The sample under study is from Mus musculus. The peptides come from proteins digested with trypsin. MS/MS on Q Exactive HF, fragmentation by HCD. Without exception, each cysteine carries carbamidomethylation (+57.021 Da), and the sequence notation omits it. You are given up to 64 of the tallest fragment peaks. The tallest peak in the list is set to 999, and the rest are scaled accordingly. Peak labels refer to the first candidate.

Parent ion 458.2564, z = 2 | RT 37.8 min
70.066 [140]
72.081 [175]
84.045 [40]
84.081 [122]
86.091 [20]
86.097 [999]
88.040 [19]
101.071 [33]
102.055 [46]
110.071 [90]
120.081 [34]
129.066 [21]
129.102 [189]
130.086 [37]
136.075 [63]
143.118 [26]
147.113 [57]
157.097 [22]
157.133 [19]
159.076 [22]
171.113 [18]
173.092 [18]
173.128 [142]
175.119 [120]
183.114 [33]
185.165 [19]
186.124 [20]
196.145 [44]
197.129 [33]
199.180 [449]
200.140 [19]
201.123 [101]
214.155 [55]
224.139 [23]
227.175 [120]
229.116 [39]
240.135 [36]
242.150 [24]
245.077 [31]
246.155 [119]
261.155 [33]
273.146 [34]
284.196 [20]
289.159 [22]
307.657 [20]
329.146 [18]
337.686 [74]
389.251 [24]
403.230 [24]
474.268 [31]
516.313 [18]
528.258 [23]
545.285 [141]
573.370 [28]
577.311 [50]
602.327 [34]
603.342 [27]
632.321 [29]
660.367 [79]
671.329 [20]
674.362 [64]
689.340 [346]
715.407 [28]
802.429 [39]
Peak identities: 175.119 y1, 545.285 y4, 273.146 y4^2+, 632.321 y5, 689.340 y6, 802.429 y7, 227.175 b2, 284.196 b3, 528.258 y4-NH3, 307.657 y5-H2O^2+, 671.329 y6-H2O, 199.180 a2, 143.118 internal LG-CO, 171.113 internal LG, 70.066 immonium P, 86.097 immonium L/I
Sequence: LLGSPCLR [confident]
Formula: C39H70N12O11S
Precursor error: -2.8 ppm
Matched intensity: 52%
From protein: Fat storage-inducing transmembrane protein 1 (Fitm1, Q91V79)
Taxon: Mus musculus
Residues whose order the peaks leave open: P5-L7